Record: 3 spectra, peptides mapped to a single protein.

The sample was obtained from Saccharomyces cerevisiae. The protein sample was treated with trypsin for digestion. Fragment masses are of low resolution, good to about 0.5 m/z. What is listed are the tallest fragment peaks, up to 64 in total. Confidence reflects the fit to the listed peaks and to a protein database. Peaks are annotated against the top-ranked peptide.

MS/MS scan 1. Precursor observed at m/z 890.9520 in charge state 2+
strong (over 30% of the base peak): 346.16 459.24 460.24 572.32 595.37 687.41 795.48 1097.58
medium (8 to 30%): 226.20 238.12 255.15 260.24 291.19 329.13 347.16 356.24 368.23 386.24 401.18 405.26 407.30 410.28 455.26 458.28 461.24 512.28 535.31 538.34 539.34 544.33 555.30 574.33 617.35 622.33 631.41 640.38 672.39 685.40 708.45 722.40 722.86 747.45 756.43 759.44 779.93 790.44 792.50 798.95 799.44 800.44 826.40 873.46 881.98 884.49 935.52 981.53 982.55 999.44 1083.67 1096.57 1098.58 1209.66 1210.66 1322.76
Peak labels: 260.24 [y2 +LK], 407.30 [y3 +F], 538.34 [y4 +M], 595.37 [y5 +G], 708.45 [y6 +L], 795.48 [y7 +S], 981.53 [y9 +GE], 1096.57 [y10 +D], 1209.66 [y11 +I], 1322.76 [y12 +L], 346.16 [b3 +NAC(cam)], 459.24 [b4 +L], 572.32 [b5 +L], 685.40 [b6 +I], 800.44 [b7 +D], 329.13 [b3-NH3], 555.30 [b5-NH3], 544.33 [a5], 881.98 [p-H2O++], 460.24 [b4 13C], 982.55 [y9 13C], 1210.66 [y11 13C]
Proposed peptides: {"NAC(cam)LLIDGESLGMFLK": 0.99}

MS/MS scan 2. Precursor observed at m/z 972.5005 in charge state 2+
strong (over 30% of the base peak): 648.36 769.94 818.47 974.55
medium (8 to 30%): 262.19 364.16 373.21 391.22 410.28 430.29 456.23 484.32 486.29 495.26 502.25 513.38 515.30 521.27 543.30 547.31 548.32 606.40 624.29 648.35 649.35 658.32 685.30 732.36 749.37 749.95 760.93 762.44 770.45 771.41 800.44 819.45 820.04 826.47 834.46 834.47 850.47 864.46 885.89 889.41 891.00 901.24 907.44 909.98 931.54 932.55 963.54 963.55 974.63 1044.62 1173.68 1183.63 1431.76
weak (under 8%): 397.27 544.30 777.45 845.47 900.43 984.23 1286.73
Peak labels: 262.19 [y2 +DK], 391.22 [y3 +E], 547.31 [y5 +GV], 648.36 [y6 +T], 818.47 [y8 +GL], 931.54 [y9 +L], 1044.62 [y10 +L], 1173.68 [y11 +E], 1286.73 [y12 +L], 769.94 [y14++ +HD], 834.46 [y15++ +E], 891.00 [y16++ +L], 543.30 [b4], 658.32 [b5 +D], 771.41 [b6 +L], 900.43 [b7 +E], 1183.63 [b10 +LLG], 777.45 [b14++], 373.21 [y3-H2O], 800.44 [y8-H2O], 515.30 [a4], 963.54 [p-H2O++], 544.30 [b4 13C], 649.35 [y6 13C], 819.45 [y8 13C]
Proposed peptides: {"YLEHDLELLGLTGVEDK": 0.99}

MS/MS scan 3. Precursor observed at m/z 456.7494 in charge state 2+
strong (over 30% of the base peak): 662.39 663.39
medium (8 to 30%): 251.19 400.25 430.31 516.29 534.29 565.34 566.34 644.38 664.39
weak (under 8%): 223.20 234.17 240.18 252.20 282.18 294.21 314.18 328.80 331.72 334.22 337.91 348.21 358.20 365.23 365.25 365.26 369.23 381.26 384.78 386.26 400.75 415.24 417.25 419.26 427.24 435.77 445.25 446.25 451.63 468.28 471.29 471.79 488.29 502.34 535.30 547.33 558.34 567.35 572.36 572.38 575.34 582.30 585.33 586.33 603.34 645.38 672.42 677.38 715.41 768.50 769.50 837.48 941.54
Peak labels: 381.26 [y3 +YAK], 565.34 [y5 +PS], 662.39 [y6 +P], 331.72 [y6++], 400.25 [y7++ +H], 251.19 [b2 +LH], 348.21 [b3 +P], 445.25 [b4 +P], 547.33 [y5-H2O], 644.38 [y6-H2O], 677.38 [b6-H2O], 223.20 [a2], 417.25 [a4], 566.34 [y5 13C], 663.39 [y6 13C]
Proposed peptides: {"LHPPSYAK": 0.95}

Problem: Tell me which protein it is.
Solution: Phospholipid-transporting ATPase NEO1 (NEO1, P40527).

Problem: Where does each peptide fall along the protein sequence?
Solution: YLEHDLELLGLTGVEDK (735-751), NACLLIDGESLGMFLK (821-836), LHPPSYAK (1137-1144).

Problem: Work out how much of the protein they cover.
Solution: 41 of 1151 residues, which is 4%.